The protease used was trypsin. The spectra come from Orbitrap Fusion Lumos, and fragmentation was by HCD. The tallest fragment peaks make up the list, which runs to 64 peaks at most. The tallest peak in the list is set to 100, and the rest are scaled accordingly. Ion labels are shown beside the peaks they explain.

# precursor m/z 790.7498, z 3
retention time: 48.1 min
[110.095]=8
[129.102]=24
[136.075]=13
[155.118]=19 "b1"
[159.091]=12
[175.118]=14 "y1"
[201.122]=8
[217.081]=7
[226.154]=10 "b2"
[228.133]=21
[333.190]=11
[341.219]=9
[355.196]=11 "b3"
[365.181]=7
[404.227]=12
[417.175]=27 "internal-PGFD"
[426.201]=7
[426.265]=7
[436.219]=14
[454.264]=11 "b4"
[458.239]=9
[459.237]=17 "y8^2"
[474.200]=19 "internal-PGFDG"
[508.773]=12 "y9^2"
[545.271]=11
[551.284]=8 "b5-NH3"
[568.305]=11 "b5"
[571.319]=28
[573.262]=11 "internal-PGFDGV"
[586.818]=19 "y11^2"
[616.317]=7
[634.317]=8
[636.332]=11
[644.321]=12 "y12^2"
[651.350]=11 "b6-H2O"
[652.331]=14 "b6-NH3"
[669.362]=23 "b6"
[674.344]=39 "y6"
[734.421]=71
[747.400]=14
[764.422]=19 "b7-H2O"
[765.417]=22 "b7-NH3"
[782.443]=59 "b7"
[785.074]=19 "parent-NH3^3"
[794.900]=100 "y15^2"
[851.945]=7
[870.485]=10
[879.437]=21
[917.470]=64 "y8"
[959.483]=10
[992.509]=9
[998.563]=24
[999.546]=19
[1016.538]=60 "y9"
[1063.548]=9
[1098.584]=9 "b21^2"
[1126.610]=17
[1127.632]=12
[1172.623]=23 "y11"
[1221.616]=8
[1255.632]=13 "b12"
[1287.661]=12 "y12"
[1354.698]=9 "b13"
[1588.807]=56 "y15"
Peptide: (+26)-KAEVNTIPGFDGVVKDAEEAVR (prob. 0.80)
Neutral mass: 2369.228 Da